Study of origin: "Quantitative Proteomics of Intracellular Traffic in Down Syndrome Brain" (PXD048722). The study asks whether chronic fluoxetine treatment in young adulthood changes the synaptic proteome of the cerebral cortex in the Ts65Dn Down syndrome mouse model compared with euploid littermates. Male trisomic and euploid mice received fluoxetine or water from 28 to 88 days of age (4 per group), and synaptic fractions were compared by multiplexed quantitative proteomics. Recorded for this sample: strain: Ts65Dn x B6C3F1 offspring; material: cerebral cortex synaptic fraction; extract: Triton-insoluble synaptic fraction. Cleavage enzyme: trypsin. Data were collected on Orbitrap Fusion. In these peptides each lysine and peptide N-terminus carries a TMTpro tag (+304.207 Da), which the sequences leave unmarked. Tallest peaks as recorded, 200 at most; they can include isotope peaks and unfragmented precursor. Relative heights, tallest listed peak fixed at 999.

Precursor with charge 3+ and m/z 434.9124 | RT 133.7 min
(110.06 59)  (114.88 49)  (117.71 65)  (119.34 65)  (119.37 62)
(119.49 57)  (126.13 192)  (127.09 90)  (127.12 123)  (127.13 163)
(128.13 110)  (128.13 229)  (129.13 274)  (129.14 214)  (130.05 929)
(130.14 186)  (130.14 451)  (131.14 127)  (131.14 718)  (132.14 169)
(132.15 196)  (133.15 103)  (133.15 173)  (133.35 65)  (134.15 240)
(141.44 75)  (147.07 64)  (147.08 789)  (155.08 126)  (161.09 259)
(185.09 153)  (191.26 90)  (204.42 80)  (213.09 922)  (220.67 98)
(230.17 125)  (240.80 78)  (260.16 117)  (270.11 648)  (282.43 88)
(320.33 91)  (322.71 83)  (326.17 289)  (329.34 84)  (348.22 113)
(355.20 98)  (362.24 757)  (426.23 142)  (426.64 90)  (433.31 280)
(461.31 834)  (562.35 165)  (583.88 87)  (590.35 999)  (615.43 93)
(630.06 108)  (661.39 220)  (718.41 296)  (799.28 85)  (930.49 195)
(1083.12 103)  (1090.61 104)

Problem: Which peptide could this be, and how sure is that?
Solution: GVEAGPDLLQ
Confidence: 99%

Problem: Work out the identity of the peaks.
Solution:
reporter 126.13
internal GP-CO 127.09
reporter 127.12
reporter 127.13
reporter 128.13
reporter 128.13
reporter 129.13
reporter 129.14
reporter 130.14
reporter 130.14
reporter 131.14
reporter 131.14
reporter 132.14
reporter 132.15
reporter 133.15
reporter 133.15
reporter 134.15
y1 147.08
internal GP 155.08
internal PD-CO 185.09
internal PD 213.09
y2 260.16
internal GPD 270.11
internal PDL 326.17
b1 362.24
a2 433.31
b2 461.31
a3 562.35
b3 590.35
b4 661.39
b5 718.41
b7 930.49

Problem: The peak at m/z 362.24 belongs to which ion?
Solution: m/z 362.24 represents b1, namely the first residue (G), charge 1+.

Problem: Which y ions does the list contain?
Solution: y1 and y2.